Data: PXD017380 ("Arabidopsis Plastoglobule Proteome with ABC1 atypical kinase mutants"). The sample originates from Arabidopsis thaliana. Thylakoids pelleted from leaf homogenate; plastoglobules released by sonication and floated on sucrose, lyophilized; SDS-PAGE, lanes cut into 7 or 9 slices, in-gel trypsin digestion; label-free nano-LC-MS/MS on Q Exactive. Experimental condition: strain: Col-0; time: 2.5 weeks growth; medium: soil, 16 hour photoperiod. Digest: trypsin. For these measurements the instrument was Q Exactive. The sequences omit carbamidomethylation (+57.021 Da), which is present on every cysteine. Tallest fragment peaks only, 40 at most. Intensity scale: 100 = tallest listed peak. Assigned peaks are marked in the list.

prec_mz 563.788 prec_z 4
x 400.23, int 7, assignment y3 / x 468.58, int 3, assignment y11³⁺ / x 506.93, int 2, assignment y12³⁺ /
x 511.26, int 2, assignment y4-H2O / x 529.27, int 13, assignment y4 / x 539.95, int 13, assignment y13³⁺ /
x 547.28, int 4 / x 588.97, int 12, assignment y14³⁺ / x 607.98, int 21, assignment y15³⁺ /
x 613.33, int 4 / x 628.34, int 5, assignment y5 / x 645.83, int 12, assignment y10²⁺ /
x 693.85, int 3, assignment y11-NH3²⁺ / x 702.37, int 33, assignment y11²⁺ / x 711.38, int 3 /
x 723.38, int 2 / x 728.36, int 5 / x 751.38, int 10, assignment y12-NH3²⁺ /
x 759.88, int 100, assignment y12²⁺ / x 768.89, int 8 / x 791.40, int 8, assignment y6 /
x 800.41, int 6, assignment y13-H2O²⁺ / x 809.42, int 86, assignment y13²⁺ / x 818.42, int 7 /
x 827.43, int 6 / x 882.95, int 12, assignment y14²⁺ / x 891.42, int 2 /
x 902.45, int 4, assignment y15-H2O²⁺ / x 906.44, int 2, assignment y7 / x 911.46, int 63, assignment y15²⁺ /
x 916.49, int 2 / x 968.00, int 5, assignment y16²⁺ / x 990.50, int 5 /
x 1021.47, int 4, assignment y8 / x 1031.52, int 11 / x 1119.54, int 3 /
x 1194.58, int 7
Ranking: {"ESTLGFVDLLRDDYVEKD(-h2o)R": 0.85, "something else": 0.15}
Formula: C99H154N26O34 | Calculated mass: 2251.1121 Da | Matched intensity: 86% | Backbone bonds with an ion: 13 of 18 | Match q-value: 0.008 | Organism: Arabidopsis thaliana | Residues the ladder does not order: E1-T3, L10-R11, K17-R19